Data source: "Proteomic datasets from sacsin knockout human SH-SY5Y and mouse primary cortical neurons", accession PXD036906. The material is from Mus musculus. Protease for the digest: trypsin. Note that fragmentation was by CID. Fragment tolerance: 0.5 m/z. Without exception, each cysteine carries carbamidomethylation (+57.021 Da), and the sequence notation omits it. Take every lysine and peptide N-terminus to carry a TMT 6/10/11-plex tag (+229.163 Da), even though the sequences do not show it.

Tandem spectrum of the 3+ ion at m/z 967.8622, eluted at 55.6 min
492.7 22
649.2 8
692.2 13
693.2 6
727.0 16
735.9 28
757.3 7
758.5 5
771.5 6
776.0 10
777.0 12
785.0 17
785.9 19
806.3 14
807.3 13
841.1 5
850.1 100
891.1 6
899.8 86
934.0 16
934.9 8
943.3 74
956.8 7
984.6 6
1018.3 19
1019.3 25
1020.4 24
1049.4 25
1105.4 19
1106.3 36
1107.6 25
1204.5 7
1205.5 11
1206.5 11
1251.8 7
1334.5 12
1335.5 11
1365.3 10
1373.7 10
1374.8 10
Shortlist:
  AVKPEPTNSSVEVSPDIYQQVR [secure]
PTMs: only the fixed ones
Precursor error: -0.1 ppm
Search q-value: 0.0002
Neutral mass: 2900.565 Da
Order taken from the database: A1-V2, P4-E5, P6-S9, S10-V11, P15-D16, I17-R22
Interpreted peaks: 806.3 -> y6, 1018.3 -> y8 +PD, 1105.4 -> y9 +S, 1204.5 -> y10 +V, 1251.8 -> y20 2+, 757.3 -> b3 +AVK, 492.7 -> b5 2+ +PE, 692.2 -> b9 2+, 785.0 -> b11 2+ +SV, 776.0 -> b11-H2O 2+, 934.0 -> b14-NH3 2+ or b14-H2O 2+